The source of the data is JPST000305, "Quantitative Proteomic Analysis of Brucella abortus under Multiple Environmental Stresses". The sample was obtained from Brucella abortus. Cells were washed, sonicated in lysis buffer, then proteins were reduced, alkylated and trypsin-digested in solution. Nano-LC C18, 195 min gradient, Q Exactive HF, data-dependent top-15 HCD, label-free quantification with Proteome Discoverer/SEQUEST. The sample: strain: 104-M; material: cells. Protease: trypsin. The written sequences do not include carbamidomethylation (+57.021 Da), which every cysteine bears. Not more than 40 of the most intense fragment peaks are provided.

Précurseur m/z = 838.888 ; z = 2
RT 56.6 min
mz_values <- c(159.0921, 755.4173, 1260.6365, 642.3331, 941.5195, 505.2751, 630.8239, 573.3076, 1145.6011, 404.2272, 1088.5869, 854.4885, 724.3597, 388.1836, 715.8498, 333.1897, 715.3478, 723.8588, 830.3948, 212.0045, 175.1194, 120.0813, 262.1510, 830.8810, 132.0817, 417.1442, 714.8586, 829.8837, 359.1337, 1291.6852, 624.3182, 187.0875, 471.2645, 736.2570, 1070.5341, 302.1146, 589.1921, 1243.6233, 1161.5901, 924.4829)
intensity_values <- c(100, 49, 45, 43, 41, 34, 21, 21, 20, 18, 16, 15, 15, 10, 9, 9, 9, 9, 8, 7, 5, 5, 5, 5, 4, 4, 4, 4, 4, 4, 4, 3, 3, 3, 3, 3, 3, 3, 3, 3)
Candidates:
  DDWN(deam)GFSVLHTAASR, firm, 99%
Mods: deamidation on N4; Molecular formula: C73H105N21O25; Theoretical neutral mass: 1675.7590 Da; Explained intensity: 92%; Bonds covered: 13 of 14; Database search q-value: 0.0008; Protein: NADH-quinone oxidoreductase (nuoG, Q57DU5); Position in protein: 482-496; Order not shown by the fragments: none
Explained peaks:
120.0813 imm F
159.0921 imm W
175.1194 y1
262.1510 y2
302.1146 internal DW
333.1897 y3
359.1337 internal WN(deam)G
404.2272 y4
417.1442 b3
471.2645 y9²⁺
505.2751 y5
573.3076 y11²⁺
589.1921 b5
624.3182 y6-H2O
630.8239 y12²⁺
642.3331 y6
714.8586 y13-H2O²⁺
715.3478 y13-NH3²⁺
715.8498 y13-NH3²⁺ 13C
723.8588 y13²⁺
724.3597 y13²⁺ 13C
736.2570 b6
755.4173 y7
829.8837 precursor-H2O²⁺
854.4885 y8
924.4829 y9-NH3
941.5195 y9
1088.5869 y10
1145.6011 y11
1243.6233 y12-NH3
1260.6365 y12